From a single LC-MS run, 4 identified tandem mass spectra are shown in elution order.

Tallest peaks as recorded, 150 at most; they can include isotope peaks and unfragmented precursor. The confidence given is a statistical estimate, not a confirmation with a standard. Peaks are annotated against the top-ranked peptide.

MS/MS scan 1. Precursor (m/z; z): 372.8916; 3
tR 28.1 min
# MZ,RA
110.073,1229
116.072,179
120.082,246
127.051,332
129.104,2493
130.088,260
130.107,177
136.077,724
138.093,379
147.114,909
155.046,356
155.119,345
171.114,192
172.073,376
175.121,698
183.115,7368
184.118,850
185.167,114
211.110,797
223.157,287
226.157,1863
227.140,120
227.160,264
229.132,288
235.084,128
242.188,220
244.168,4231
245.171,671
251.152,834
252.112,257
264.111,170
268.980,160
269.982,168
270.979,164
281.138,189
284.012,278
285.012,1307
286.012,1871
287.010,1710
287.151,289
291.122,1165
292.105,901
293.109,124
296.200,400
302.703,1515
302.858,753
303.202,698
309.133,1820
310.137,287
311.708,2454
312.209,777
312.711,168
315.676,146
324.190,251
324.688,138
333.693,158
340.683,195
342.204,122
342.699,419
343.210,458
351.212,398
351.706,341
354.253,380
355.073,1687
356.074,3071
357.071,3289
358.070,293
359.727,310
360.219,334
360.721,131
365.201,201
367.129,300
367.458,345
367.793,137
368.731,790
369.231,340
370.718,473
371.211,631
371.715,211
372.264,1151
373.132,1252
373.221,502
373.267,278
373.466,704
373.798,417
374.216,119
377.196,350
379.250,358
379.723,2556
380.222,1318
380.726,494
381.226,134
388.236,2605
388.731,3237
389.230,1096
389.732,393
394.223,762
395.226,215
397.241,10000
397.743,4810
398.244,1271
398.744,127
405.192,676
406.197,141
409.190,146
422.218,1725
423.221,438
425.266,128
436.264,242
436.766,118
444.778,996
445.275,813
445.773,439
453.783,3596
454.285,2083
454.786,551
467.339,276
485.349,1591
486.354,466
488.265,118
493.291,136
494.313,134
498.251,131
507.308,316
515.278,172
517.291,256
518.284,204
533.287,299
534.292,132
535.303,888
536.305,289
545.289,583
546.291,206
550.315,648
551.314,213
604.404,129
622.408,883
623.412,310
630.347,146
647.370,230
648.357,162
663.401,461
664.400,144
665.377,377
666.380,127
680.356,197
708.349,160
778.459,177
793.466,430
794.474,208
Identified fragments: 147.114: y1 +K | 244.168: y2 +P | 485.349: y4 +LK | 622.408: y5 +H | 311.708: y5^2 | 368.731: y6^2 +N | 397.241: y7^2 +G | 453.783: y8^2 +I | 302.858: y8^3 | 211.110: b2 +[-17.0265]-QV | 129.104: y1-18 | 130.088: y1-17 | 226.157: y2-18 | 227.140: y2-17 | 354.253: y3-18 | 467.339: y4-18 | 360.219: y6-17^2 | 388.731: y7-17^2 | 183.115: a2 | 296.200: a3 | 171.114: IG internal | 172.073: GN internal | 223.157: HL-28 internal | 242.188: LK internal | 251.152: HL internal | 252.112: NH internal | 309.133: GNH internal | 379.250: HLK internal | 422.218: IGNH internal | 493.291: NHLK internal | 110.073: H immonium | 130.107: y1-18 iso1 | 184.118: a2 iso1 | 227.160: y2-18 iso1 | 245.171: y2 iso1 | 310.137: GNH internal iso1 | 312.209: y5^2 iso1 | 312.711: y5^2 iso2 | 360.721: y6-17^2 iso1 | 369.231: y6^2 iso1 | 389.230: y7-17^2 iso1 | 389.732: y7-17^2 iso2 | 397.743: y7^2 iso1 | 398.244: y7^2 iso2 | 398.744: y7^2 iso3 | 423.221: IGNH internal iso1 | 454.285: y8^2 iso1 | 454.786: y8^2 iso2 | 486.354: y4 iso1 | 623.412: y5 iso1
Likeliest peptide: [-17.0265]-QVIGNHLKPK
Match probability: 0.99
Other possibilities: none close
Precursor error: +7.0 ppm; Protein: Disintegrin and metalloproteinase domain-containing protein 30 (ADAM30, Q9UKF2); Residues: 710-719

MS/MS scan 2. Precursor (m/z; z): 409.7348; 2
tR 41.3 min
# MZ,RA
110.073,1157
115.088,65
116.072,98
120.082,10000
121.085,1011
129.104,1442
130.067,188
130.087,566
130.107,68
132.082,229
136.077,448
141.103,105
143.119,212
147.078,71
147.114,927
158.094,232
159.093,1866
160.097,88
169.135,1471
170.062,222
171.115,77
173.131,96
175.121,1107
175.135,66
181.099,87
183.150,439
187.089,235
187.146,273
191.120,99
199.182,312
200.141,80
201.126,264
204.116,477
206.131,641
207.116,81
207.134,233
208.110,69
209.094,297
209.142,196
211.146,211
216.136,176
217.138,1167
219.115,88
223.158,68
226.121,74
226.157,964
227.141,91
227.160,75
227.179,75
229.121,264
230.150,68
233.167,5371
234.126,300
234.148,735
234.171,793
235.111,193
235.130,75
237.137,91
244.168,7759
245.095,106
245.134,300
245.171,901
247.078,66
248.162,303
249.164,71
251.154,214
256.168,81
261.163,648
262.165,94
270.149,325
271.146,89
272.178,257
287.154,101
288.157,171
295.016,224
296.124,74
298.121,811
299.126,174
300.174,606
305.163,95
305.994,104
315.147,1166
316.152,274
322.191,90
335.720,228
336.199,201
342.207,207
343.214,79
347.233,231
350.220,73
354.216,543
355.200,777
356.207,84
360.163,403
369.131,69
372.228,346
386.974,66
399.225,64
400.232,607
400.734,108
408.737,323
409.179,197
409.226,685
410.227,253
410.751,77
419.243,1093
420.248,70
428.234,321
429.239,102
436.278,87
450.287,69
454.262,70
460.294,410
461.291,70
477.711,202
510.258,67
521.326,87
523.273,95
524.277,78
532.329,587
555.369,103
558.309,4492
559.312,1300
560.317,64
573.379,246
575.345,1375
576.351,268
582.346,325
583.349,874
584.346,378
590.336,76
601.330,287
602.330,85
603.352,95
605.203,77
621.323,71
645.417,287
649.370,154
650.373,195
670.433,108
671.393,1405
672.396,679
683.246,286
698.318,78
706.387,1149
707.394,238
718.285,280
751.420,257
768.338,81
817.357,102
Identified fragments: 147.114: y1 +K | 244.168: y2 +P | 372.228: y3 +Q | 558.309: y4 +W | 671.393: y5 +L | 336.199: y5^2 | 261.163: b2 +FL | 129.104: y1-18 | 130.087: y1-17 | 226.157: y2-18 | 227.141: y2-17 | 354.216: y3-18 | 355.200: y3-17 | 271.146: y4-17^2 | 233.167: a2 | 419.243: a3 | 226.121: QP internal | 272.178: LW-28 internal | 287.154: WQ-28 internal | 300.174: LW internal | 315.147: WQ internal | 428.234: LWQ internal | 120.082: F immonium | 159.093: W immonium | 121.085: F immonium iso1 | 130.107: y1-18 iso1 | 160.097: W immonium iso1 | 227.160: y2-18 iso1 | 234.171: a2 iso1 | 245.171: y2 iso1 | 262.165: b2 iso1 | 316.152: WQ internal iso1 | 420.248: a3 iso1 | 429.239: LWQ internal iso1 | 559.312: y4 iso1 | 560.317: y4 iso2 | 672.396: y5 iso1
Likeliest peptide: FLWQPK
Match probability: 0.98
Other possibilities: none close
Precursor error: +7.8 ppm; Protein: HLA class II histocompatibility antigen, DRB1 beta chain (HLA-DRB1, P01911); Residues: 36-41

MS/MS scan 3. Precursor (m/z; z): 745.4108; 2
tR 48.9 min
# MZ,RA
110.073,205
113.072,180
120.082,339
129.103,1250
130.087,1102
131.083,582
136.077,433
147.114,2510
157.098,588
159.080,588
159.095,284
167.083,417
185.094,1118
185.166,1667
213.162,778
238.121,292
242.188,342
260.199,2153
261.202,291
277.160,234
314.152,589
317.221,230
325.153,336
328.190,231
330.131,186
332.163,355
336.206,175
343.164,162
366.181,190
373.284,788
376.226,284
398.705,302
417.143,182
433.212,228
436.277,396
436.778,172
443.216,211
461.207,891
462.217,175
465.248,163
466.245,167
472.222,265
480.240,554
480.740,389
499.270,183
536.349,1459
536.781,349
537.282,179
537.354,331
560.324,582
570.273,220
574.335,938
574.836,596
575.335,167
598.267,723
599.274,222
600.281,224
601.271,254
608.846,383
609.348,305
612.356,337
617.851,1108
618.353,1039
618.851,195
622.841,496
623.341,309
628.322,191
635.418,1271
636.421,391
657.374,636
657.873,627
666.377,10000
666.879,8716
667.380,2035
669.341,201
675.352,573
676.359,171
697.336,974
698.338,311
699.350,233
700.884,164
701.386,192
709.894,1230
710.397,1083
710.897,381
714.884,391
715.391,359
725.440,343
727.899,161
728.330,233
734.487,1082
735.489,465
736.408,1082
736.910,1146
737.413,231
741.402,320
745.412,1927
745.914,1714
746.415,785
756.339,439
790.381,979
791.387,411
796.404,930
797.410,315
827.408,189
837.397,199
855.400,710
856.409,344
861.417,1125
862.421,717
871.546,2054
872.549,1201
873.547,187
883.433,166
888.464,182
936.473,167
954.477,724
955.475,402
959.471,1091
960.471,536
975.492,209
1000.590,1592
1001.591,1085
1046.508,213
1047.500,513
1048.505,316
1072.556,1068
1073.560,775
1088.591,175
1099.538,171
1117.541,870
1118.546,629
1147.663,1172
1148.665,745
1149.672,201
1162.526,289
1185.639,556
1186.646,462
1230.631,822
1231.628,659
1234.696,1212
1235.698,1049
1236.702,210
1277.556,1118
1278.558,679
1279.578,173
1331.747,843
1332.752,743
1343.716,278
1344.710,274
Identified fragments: 147.114: y1 +K | 260.199: y2 +L | 373.284: y3 +L | 536.349: y4 +Y | 635.418: y5 +V | 734.487: y6 +V | 871.546: y7 +H | 436.277: y7^2 | 1000.590: y8 +E | 1147.663: y9 +F | 574.335: y9^2 | 1234.696: y10 +S | 617.851: y10^2 | 1331.747: y11 +P | 666.377: y11^2 | 709.894: y12^2 +S | 159.080: b2 +AS | 343.164: b4 +PS | 756.339: b7 +FEH | 855.400: b8 +V | 954.477: b9 +V | 1117.541: b10 +Y | 1230.631: b11 +L | 1343.716: b12 +L | 129.103: y1-18 | 130.087: y1-17 | 242.188: y2-18 | 608.846: y10-18^2 | 657.374: y11-18^2 | 700.884: y12-18^2 | 701.386: y12-17^2 | 238.121: b3-18 | 325.153: b4-18 | 472.222: b5-18 | 601.271: b6-18 | 837.397: b8-18 | 936.473: b9-18 | 1099.538: b10-18 | 131.083: a2 | 827.408: a8 | 736.408: prec-18^2 | 745.412: prec^2 | 157.098: SP-28 internal | 167.083: SP-18 internal | 185.094: SP internal | 277.160: YL internal | 314.152: PSF-18 internal | 332.163: PSF internal | 336.206: HVV internal | 366.181: EHV internal | 376.226: VYL internal | 461.207: PSFE internal | 465.248: EHVV internal | 499.270: HVVY internal | 598.267: PSFEH internal | 697.336: PSFEHV internal | 110.073: H immonium | 120.082: F immonium | 136.077: Y immonium | 261.202: y2 iso1 | 436.778: y7^2 iso1 | 537.354: y4 iso1 | 574.836: y9^2 iso1 | 575.335: y9^2 iso2 | 599.274: PSFEH internal iso1 | 609.348: y10-18^2 iso1 | 618.353: y10^2 iso1 | 618.851: y10^2 iso2 | 636.421: y5 iso1 | 657.873: y11-18^2 iso1 | 666.879: y11^2 iso1 | 667.380: y11^2 iso2 | 698.338: PSFEHV internal iso1 | 710.397: y12^2 iso1 | 710.897: y12^2 iso2 | 735.489: y6 iso1 | 736.910: prec-18^2 iso1 | 737.413: prec-18^2 iso2 | 745.914: prec^2 iso1 | 746.415: prec^2 iso2 | 856.409: b8 iso1 | 872.549: y7 iso1 | 873.547: y7 iso2 | 955.475: b9 iso1 | 1001.591: y8 iso1 | 1118.546: b10 iso1 | 1148.665: y9 iso1 | 1149.672: y9 iso2 | 1231.628: b11 iso1 | 1235.698: y10 iso1 | 1236.702: y10 iso2 | 1332.752: y11 iso1 | 1344.710: b12 iso1
Likeliest peptide: ASPSFEHVVYLLK
Match probability: 0.99
Other possibilities: none close
Precursor error: +6.3 ppm; Protein: Disintegrin and metalloproteinase domain-containing protein 30 (ADAM30, Q9UKF2); Residues: 151-163

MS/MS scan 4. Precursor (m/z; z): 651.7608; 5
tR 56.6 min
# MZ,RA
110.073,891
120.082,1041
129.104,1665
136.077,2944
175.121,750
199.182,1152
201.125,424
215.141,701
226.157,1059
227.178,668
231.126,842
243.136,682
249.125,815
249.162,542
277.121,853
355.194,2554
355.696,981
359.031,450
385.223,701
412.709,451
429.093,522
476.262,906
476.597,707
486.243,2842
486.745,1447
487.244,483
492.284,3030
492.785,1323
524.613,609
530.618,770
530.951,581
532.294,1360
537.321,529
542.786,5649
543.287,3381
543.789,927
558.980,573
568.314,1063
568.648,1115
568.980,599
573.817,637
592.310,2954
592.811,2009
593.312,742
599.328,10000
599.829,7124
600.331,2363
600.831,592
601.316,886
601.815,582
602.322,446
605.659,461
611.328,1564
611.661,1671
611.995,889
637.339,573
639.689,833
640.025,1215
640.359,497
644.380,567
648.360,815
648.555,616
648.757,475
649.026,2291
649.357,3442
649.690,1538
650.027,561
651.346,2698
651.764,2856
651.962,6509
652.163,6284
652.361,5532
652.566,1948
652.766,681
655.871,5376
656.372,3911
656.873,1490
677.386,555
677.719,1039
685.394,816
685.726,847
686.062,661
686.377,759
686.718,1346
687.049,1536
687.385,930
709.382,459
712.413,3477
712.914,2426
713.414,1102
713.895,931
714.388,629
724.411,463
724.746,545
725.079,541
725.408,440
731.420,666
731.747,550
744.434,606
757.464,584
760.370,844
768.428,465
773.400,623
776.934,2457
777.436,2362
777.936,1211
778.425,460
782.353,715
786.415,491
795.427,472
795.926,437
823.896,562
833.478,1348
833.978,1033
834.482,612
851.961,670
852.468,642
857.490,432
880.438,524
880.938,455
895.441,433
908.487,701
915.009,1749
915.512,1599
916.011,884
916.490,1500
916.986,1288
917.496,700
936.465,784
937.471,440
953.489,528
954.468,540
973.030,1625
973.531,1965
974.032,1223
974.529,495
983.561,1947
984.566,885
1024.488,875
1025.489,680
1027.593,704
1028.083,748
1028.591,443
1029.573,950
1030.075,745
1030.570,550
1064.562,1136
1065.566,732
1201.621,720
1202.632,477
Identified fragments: 175.121: y1 +R | 709.382: y5 | 355.194: y5^2 | 412.709: y6^2 +D | 486.243: y7^2 +F | 542.786: y8^2 +L | 599.328: y9^2 +L | 655.871: y10^2 +I | 712.413: y11^2 +L | 776.934: y12^2 +E | 833.478: y13^2 +L | 915.009: y14^2 +Y | 1027.593: y16^2 +PK | 685.394: y16^3 | 385.223: b3 +LRD | 532.294: b4 +F | 686.377: b6 +PG | 773.400: b7 +S | 936.465: b8 +Y | 1064.562: b9 +K | 1201.621: b10 +H | 601.316: b10^2 | 713.895: b12^2 +PK | 476.262: b12^3 | 795.427: b13^2 +Y | 530.618: b13^3 | 851.961: b14^2 +L | 568.314: b14^3 | 916.490: b15^2 +E | 611.328: b15^3 | 973.030: b16^2 +L | 649.026: b16^3 | 1029.573: b17^2 +I | 686.718: b17^3 | 724.411: b18^3 +L | 768.428: y12-17^2 | 592.310: b10-18^2 | 786.415: b13-18^2 | 648.360: prec-17^5 | 651.764: prec^5 | 199.182: LI-28 internal | 215.141: LE-28 internal | 226.157: PK internal | 227.178: LI internal | 243.136: LE internal | 744.434: PKYLEL internal | 110.073: H immonium | 120.082: F immonium | 136.077: Y immonium | 355.696: y5^2 iso1 | 476.597: b12^3 iso1 | 486.745: y7^2 iso1 | 487.244: y7^2 iso2 | 530.951: b13^3 iso1 | 543.287: y8^2 iso1 | 543.789: y8^2 iso2 | 568.648: b14^3 iso1 | 568.980: b14^3 iso2 | 592.811: b10-18^2 iso1 | 593.312: b10-18^2 iso2 | 599.829: y9^2 iso1 | 600.331: y9^2 iso2 | 600.831: y9^2 iso3 | 601.815: b10^2 iso1 | 611.661: b15^3 iso1 | 611.995: b15^3 iso2 | 648.555: prec-17^5 iso1 | 648.757: prec-17^5 iso2 | 649.357: b16^3 iso1 | 649.690: b16^3 iso2 | 650.027: b16^3 iso3 | 651.962: prec^5 iso1 | 652.163: prec^5 iso2 | 652.361: prec^5 iso3 | 656.372: y10^2 iso1 | 656.873: y10^2 iso2 | 685.726: y16^3 iso1 | 686.062: y16^3 iso2 | 687.049: b17^3 iso1 | 687.385: b17^3 iso2 | 712.914: y11^2 iso1 | 713.414: y11^2 iso2 | 724.746: b18^3 iso1 | 725.079: b18^3 iso2 | 725.408: b18^3 iso3 | 777.436: y12^2 iso1 | 777.936: y12^2 iso2 | 795.926: b13^2 iso1 | 833.978: y13^2 iso1 | 834.482: y13^2 iso2 | 852.468: b14^2 iso1 | 915.512: y14^2 iso1 | 916.011: y14^2 iso2 | 916.986: b15^2 iso1 | 937.471: b8 iso1 | 973.531: b16^2 iso1 | 974.032: b16^2 iso2 | 974.529: b16^2 iso3 | 1030.075: b17^2 iso1 | 1030.570: b17^2 iso2 | 1065.566: b9 iso1 | 1202.632: b10 iso1
Likeliest peptide: LRDFPGSYKHPKYLELILLFDQSRYR
Match probability: 0.99
Other possibilities: none close
Precursor error: +8.5 ppm; Protein: Disintegrin and metalloproteinase domain-containing protein 30 (ADAM30, Q9UKF2); Residues: 192-217

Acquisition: The sample material stems from Homo sapiens. Protein digestion was performed with trypsin. Fragmented using HCD.